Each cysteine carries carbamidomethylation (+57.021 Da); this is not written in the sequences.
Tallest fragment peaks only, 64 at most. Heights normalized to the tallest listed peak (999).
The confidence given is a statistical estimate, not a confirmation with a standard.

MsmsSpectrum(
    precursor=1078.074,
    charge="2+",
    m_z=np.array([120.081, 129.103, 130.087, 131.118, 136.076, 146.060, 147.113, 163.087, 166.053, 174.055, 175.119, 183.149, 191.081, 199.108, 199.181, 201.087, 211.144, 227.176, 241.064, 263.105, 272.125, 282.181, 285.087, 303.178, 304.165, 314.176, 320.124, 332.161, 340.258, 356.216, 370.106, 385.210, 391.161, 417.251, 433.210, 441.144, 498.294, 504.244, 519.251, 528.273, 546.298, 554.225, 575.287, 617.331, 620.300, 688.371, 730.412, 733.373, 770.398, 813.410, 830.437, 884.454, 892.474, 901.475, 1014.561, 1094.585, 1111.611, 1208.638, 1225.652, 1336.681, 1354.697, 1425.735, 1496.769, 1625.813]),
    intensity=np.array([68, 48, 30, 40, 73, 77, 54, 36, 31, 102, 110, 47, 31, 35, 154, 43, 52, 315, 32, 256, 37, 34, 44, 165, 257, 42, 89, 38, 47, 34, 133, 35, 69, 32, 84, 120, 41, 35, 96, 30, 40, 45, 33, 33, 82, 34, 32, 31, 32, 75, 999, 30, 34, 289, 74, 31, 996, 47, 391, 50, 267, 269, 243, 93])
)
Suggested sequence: LLLW[Trp->Kynurenin]EAAENPLAPLTSEQR
Conf.: probable
Modifications: oxidation to kynurenine on W4 | Molecular formula: C96H155N25O31 | Calculated mass: 2154.1321 Da | Share of listed intensity explained: 77% | Bonds covered: 15 of 18 | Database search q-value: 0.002 | Residues the ladder does not order: P13-L14, S16-E17
Annotated peaks: 175.119 [y1] | 183.149 [internal-PL-CO] | 199.181 [a2] | 201.087 [internal-EA] | 211.144 [internal-PL] | 227.176 [b2] | 272.125 [internal-EAA] | 282.181 [internal-PLA] | 303.178 [y2] | 304.165 [internal-LW[Trp->Kynurenin]] | 320.124 [internal-W[Trp->Kynurenin]E] | 340.258 [b3] | 391.161 [internal-W[Trp->Kynurenin]EA] | 417.251 [internal-LLW[Trp->Kynurenin]] | 433.210 [internal-LW[Trp->Kynurenin]E] | 504.244 [internal-LW[Trp->Kynurenin]EA] | 519.251 [y4] | 620.300 [y5] | 730.412 [b6] | 813.410 [y15²⁺] | 830.437 [y7] | 884.454 [y8-NH3] | 901.475 [y8] | 1014.561 [y9] | 1094.585 [y10-NH3] | 1111.611 [y10] | 1208.638 [y11-NH3] | 1225.652 [y11] | 1336.681 [y12-H2O] | 1354.697 [y12] | 1425.735 [y13] | 1496.769 [y14] | 1625.813 [y15]

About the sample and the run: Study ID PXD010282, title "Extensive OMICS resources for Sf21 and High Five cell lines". The study covers Spodoptera frugiperda and Trichoplusia ni. Conditions of this sample: strain: Sf21; material: cells; extract: tryptic peptides, high pH reversed-phase prefractionated; method: MaxQuant Andromeda peak list, HCD FTMS. Peptides were generated by digestion with trypsin. Where isotope peaks gave a fragment's charge, it was converted to its singly charged m/z.